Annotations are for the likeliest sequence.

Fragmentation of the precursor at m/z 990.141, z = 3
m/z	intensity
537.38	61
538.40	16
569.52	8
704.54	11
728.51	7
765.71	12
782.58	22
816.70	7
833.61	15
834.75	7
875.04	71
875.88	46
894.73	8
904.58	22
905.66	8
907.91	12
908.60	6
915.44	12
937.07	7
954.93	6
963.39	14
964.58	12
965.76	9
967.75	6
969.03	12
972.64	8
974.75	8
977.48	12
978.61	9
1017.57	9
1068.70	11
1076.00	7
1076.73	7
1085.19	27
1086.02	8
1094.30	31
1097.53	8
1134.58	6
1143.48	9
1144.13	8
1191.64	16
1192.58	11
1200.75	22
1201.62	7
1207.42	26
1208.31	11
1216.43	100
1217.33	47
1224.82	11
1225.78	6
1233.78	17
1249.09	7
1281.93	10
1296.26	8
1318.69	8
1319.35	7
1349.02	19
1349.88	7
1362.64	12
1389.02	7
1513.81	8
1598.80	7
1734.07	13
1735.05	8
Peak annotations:
- y7, 704.54
- y8 +E, 833.61
- y9 +A, 904.58
- y10 +L, 1017.57
- y11 +C[+71.0371], 1191.64
- y13(2+) +YT, 728.51
- y20(2+), 1094.30
- y21(2+) +V, 1143.48
- y22(2+) +N, 1200.75
- b5, 569.52
- b7 +NV, 782.58
- b10 +GEE, 1097.53
- b14, 1513.81
- b19(2+), 1068.70
- b22(2+) +ENS, 1233.78
- b24(2+) +LG, 1318.69
- y20-H2O(2+), 1085.19
- y21-H2O(2+), 1134.58
- b7-NH3, 765.71
- b17-H2O(2+), 967.75
- b22-H2O(2+), 1224.82
- b26-H2O(2+), 1389.02
- y8 isotope, 834.75
- y9 isotope, 905.66
- y11 isotope, 1192.58
Top hit: TLQLLNVGEEDDGEYTC[+71.0371]LAENSLGSAR
Match probability: 40%
Measured neutral mass: 2967.401 Da

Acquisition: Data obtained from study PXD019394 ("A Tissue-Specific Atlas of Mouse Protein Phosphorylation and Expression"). The analysed material came from Mus musculus. Sample details: run type: fraction series; material: brain; extract: whole proteome, in-gel tryptic digest; fraction: 4. The sample was digested using trypsin. MS instrument: LTQ Orbitrap | fragmentation: CID. Fragments were measured at unit resolution, so match them within 0.5 m/z.